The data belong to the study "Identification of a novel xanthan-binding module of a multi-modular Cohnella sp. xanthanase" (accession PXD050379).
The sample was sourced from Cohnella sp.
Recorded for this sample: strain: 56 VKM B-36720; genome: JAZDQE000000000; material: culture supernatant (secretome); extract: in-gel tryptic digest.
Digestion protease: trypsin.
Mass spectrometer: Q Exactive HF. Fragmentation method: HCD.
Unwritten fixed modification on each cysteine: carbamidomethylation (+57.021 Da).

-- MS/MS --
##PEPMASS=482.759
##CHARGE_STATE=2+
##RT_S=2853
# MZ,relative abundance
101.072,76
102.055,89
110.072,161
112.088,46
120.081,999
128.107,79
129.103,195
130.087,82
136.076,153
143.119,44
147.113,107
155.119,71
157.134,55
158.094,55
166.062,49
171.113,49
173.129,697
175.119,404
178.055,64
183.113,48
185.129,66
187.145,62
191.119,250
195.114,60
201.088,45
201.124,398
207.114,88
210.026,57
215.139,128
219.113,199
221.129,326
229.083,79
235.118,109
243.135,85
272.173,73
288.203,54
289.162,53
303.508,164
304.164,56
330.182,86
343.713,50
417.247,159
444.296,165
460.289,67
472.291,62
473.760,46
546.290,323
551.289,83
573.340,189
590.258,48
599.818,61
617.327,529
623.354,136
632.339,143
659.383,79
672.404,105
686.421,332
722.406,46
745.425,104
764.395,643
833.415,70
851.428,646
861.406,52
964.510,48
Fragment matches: 175.119 -> y1 +R; 304.164 -> y2 +E; 417.247 -> y3 +I; 546.290 -> y4 +E; 617.327 -> y5 +A; 764.395 -> y6 +F; 851.428 -> y7 +S; 201.124 -> b2 +LS; 158.094 -> y1-NH3; 833.415 -> y7-H2O; 183.113 -> b2-H2O; 330.182 -> b3-H2O; 173.129 -> a2; 964.510 -> p; 191.119 -> int. FA-CO; 201.088 -> int. AE; 215.139 -> int. EI-CO; 219.113 -> int. FA; 243.135 -> int. EI; 102.055 -> immonium E; 112.088 -> immonium R-NH3; 120.081 -> immonium F
Likeliest peptide: LSFAEIER
ID confidence: secure, 99%
Elemental formula: C43H69N11O14 | Theoretical neutral mass: 963.5025 Da | Matched intensity: 59% | Cleavages seen: 7 of 7 | Order not shown by the fragments: none